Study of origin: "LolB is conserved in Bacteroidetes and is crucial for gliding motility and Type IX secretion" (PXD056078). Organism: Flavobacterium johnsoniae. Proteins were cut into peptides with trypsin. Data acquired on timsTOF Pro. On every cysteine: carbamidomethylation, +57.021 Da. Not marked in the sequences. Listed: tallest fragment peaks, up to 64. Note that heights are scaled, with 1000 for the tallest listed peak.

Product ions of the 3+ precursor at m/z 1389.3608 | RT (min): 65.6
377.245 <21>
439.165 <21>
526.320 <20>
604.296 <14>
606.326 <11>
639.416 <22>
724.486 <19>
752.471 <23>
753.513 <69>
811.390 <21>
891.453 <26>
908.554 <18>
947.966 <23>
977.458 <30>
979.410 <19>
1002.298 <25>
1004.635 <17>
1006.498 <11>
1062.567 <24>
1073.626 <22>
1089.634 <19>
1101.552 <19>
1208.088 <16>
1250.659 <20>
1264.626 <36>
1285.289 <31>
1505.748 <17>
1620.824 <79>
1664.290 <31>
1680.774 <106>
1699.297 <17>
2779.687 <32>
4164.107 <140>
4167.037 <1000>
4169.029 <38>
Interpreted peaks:
606.33	y5
891.45	y8
1006.50	y9
947.97	y17++
1664.29	y29++
526.32	b5
639.42	b6
1089.63	b10
1101.55	y10-H2O
1699.30	y30-NH3++
908.55	b9-H2O
Candidates: {"IAIIDILSSYCYNILVDTFGDVPYTEALDIDGHPQPK": "tentative"}